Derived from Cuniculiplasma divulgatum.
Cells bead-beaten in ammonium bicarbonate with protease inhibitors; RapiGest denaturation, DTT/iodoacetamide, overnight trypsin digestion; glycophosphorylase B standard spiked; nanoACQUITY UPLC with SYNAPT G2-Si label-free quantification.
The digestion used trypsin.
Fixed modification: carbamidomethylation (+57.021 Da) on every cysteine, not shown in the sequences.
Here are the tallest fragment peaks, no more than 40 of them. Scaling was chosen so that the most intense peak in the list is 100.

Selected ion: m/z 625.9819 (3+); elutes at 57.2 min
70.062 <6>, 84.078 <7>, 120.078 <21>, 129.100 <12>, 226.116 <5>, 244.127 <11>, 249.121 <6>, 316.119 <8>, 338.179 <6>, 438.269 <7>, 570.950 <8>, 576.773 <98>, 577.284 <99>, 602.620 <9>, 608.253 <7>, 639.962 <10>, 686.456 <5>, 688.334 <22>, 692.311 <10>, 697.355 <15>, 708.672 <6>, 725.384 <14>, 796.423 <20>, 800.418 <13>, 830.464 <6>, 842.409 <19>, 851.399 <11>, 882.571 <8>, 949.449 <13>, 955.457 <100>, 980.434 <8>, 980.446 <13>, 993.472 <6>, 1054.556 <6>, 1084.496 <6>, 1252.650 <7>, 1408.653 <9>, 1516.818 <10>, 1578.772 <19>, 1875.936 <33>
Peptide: FESDEPLKDGELLEVR
How sure: 60%
Competing matches: something unlisted 40%
Ions assigned:
ion	m/z
imm. F	120.078
a2	249.121
y14++	800.418
b15-H2O++	842.409
b15++	851.399
p	1875.936